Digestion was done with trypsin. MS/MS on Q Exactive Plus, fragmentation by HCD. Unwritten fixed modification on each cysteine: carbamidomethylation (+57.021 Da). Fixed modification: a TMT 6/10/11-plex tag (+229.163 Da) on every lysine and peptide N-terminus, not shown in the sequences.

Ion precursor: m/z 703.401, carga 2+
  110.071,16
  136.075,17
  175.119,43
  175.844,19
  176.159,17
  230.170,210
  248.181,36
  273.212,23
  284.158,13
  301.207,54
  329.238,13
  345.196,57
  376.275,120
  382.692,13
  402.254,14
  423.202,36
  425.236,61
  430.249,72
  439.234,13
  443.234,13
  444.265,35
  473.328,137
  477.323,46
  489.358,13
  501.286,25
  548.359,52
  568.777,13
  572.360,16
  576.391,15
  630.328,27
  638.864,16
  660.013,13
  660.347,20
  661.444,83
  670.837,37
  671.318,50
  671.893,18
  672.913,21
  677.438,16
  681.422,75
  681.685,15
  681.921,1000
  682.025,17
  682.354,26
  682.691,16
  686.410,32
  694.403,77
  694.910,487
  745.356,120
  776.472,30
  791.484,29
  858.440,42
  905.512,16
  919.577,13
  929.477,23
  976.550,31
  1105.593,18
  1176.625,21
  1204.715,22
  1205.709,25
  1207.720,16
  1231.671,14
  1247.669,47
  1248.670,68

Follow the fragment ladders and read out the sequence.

A neutral mass of 1404.787 Da follows from the precursor at m/z 703.401 with charge 2+.

The y ions, taken from the C-terminus, build up from water plus a proton (19.018):
y1 376.275: +357.257 = K(+229.16)
y2 477.323: +101.048 = T
y3 548.359: +71.036 = A
y4 661.444: +113.085 = L/I
y5 776.472: +115.028 = D
y6 905.512: +129.040 = tentatively E
y7 976.550: +71.038 = A
y8 1105.593: +129.043 = E
Whole peptide (MH+) minus the last y ion: 300.20 = A with the terminal +229.16

b fragments, read from the N-terminus, starting with one proton (1.007):
b1 301.207: +300.200 = A with the terminal +229.16
b2 430.249: +129.042 = E
b3 501.286: +71.037 = A
b4 630.328: +129.042 = tentatively E
b5 745.356: +115.028 = D
b6 858.440: +113.084 = L/I
b7 929.477: +71.037 = A
Step from the final b ion to the whole peptide (MH+ - H2O): 458.31 = maybe K(+229.16) + T; order not shown

From these steps alone: AEA{129.042}DLATK. I and L are not distinguished.

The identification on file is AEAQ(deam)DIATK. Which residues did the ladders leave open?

Gap 129.042 -> Q(deam) (129.043)
The whole peptide comes to 1404.787 Da, against 1404.787 measured.

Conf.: firm
Peak labels: 230.170 whole tag, 273.212 a(1), 301.207 b(1), 376.275 y(1), 402.254 a(2), 430.249 b(2), 477.323 y(2), 501.286 b(3), 548.359 y(3), 630.328 b(4), 661.444 y(4), 745.356 b(5), 776.472 y(5), 858.440 b(6), 905.512 y(6), 929.477 b(7), 976.550 y(7), 1105.593 y(8)